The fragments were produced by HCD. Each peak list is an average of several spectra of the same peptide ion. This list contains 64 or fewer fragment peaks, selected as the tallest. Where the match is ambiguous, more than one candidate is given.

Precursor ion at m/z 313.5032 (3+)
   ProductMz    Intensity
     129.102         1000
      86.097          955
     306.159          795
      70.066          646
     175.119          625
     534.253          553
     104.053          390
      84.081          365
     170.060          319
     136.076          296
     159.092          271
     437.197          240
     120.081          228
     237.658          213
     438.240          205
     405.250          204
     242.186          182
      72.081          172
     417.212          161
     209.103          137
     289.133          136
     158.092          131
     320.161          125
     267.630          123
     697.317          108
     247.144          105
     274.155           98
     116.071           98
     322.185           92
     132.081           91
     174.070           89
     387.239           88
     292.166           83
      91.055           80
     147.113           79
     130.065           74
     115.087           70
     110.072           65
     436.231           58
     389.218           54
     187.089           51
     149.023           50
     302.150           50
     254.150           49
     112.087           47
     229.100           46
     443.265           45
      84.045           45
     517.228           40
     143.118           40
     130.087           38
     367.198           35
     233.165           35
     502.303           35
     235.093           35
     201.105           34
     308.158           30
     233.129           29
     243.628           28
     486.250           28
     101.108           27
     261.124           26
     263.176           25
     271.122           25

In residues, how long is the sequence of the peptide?
Residues: 7.

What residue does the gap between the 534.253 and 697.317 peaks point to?
Observed 163.064, residue mass 163.063, matched to tyrosine (Y).

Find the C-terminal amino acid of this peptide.
R (arginine).

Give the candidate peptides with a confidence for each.
LKYPMMR (prob. 0.99)

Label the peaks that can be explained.
175.12  y(1)
306.16  y(2)
437.20  y(3)
534.25  y(4)
267.63  y(4)++
697.32  y(5)
242.19  b(2)
405.25  b(3)
502.30  b(4)
158.09  y(1)-NH3
289.13  y(2)-NH3
517.23  y(4)-NH3
387.24  b(3)-H2O
201.11  int(PM-CO)
229.10  int(PM)
233.13  int(YP-CO)
261.12  int(YP)
292.17  int(KY)
389.22  int(KYP)
70.07  immonium P
84.08  immonium K-NH3
86.10  immonium L/I
101.11  immonium K
104.05  immonium M
112.09  immonium R-NH3
136.08  immonium Y

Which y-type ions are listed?
y1, y2, y3, y4 and y5.

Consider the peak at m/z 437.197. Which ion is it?
m/z 437.197: y(3), the last 3 residues (MMR), charge 1+.

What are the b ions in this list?
b2, b3 and b4.